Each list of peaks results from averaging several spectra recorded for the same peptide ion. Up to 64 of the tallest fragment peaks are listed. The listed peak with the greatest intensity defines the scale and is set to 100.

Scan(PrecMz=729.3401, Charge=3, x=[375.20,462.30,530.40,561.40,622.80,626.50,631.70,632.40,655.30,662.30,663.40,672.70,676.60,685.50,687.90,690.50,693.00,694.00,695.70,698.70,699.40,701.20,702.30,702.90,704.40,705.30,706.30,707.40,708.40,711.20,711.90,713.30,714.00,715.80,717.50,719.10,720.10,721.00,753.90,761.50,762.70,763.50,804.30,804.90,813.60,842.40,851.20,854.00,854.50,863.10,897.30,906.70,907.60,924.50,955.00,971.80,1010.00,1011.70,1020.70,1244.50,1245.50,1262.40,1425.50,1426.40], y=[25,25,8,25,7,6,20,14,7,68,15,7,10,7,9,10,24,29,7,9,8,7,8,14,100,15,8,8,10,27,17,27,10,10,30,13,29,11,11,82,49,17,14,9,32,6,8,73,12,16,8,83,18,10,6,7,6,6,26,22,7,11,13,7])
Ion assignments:
| m/z | ion |
|---|---|
| 375.20 | y3 |
| 462.30 | y4 |
| 561.40 | y5 |
| 622.80 | b11-H2O²⁺ |
| 631.70 | b11²⁺ |
| 632.40 | b5 |
| 662.30 | y6 |
| 663.40 | y6 iso1 |
| 702.30 | b6-NH3 |
| 704.40 | b12-H2O²⁺ |
| 713.30 | b12²⁺ |
| 753.90 | b13-H2O²⁺ |
| 761.50 | y7 |
| 813.60 | b14²⁺ |
| 842.40 | y15-H2O²⁺ |
| 854.00 | b15-H2O²⁺ |
| 863.10 | b15²⁺ |
| 906.70 | b16²⁺ |
| 924.50 | y8 |
| 955.00 | b17-H2O²⁺ |
| 1020.70 | b18²⁺ |
| 1244.50 | b11-H2O |
| 1245.50 | b11-H2O iso1 |
| 1262.40 | b11 |
| 1425.50 | b12 |
| 1426.40 | b12 iso1 |
Candidates, best first:
#1 ILEEM(ox)SPEDDSYVTVSDLK (99%)
Modifications: oxidation on M5 | Molecular formula: C93H148N20O38S | Calculated monoisotopic mass: 2184.9984 Da | Taxon: Schizosaccharomyces pombe | Stretches of unproven order: I1-M5, S6-S11, D17-L18

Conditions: The sample was taken from Schizosaccharomyces pombe. Fragmentation mode: CID. Low-resolution MS/MS; allow 0.5 m/z on fragment masses.